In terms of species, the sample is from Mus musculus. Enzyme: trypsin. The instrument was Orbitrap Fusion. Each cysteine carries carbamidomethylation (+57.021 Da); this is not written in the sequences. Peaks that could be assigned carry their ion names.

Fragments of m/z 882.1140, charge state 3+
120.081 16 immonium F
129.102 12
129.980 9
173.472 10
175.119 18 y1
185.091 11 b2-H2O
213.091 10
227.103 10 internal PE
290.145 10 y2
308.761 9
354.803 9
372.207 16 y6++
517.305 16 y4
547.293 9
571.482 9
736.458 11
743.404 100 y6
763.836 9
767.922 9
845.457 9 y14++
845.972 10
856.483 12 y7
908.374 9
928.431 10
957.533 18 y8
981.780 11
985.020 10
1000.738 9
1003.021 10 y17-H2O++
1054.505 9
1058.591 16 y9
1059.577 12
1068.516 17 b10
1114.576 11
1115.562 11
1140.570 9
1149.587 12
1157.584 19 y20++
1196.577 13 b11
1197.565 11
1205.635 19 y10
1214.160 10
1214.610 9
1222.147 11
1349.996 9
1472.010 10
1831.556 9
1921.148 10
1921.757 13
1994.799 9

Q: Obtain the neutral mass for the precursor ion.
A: Neutral mass = 3 × (m/z − 1.00728) = 2643.320 Da.

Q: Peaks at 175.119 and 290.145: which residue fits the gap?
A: The spacing comes out at 115.026. That corresponds to aspartate (D), residue mass 115.027.

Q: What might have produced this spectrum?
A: TTQSGFEGFLKDQFTTLPEVKDR
Reliability: firm

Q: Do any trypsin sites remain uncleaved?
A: Number missed: 2, directly after K11 and K21.

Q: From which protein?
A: Uricase (Uox, P25688), residues 165 to 187.

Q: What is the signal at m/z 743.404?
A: m/z 743.404 is assigned as y6, that is, the last 6 residues (PEVKDR), charge 1+.